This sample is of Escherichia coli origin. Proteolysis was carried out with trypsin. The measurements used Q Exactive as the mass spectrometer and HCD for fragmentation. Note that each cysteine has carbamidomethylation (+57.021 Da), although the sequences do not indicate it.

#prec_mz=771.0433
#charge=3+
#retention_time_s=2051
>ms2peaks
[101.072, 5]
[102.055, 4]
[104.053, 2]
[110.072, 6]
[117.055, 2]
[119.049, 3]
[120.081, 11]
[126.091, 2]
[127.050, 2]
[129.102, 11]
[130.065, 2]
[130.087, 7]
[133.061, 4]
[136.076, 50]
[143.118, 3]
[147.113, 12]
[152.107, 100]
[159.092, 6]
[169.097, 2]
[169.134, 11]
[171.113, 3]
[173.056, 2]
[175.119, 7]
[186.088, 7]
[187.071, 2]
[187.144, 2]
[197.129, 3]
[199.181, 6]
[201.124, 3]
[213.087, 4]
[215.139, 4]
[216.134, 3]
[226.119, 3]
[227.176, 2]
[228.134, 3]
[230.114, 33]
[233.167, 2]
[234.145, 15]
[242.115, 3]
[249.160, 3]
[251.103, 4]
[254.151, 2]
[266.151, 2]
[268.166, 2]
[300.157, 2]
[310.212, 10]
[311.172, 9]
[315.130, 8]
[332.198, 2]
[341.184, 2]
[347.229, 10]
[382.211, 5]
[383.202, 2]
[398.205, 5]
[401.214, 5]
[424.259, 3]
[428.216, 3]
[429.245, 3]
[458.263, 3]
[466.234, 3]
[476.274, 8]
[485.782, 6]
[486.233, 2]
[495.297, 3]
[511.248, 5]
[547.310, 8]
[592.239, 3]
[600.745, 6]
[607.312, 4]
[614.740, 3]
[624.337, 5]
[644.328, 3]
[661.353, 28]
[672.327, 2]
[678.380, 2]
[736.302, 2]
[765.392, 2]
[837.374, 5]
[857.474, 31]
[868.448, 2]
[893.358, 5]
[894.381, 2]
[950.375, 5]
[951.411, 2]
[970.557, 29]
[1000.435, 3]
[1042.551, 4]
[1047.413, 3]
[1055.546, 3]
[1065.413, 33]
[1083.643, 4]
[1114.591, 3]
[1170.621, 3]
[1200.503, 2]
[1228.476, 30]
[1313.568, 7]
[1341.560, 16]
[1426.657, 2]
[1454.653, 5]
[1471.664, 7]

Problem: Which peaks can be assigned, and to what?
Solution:
* 147.113 = y1
* 234.145 = y2
* 347.229 = y3
* 476.274 = y4
* 547.310 = y5
* 661.353 = y6
* 857.474 = y7
* 429.245 = y7(2+)
* 970.557 = y8
* 485.782 = y8(2+)
* 1083.643 = y9
* 173.056 = b2
* 1065.413 = b9
* 1228.476 = b10
* 614.740 = b10(2+)
* 1341.560 = b11
* 1454.653 = b12
* 129.102 = y1-H2O
* 130.087 = y1-NH3
* 216.134 = y2-H2O
* 458.263 = y4-H2O
* 644.328 = y6-NH3
* 1313.568 = a11
* 1426.657 = a12
* 186.088 = int NA
* 199.181 = int II-CO
* 201.124 = int LS
* 227.176 = int II
* 310.212 = int IK[Crotonyl]
* 311.172 = int K[Crotonyl]N
* 315.130 = int NAE
* 382.211 = int K[Crotonyl]NA
* 424.259 = int IK[Crotonyl]N
* 428.216 = int NAEL
* 486.233 = int DRVD
* 511.248 = int K[Crotonyl]NAE
* 102.055 = imm E
* 136.076 = imm Y

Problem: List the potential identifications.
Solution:
* GDYEDRVDDYIIK[Crotonyl]NAELSK (0.99)

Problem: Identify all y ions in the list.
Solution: y1, y2, y3, y4, y5, y6, y7, y8 and y9.

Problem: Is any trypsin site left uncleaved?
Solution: Yes: after R6 (1 in all).

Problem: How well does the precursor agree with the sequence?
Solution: We calculate m/z 771.0411, so the error is +2.8 ppm.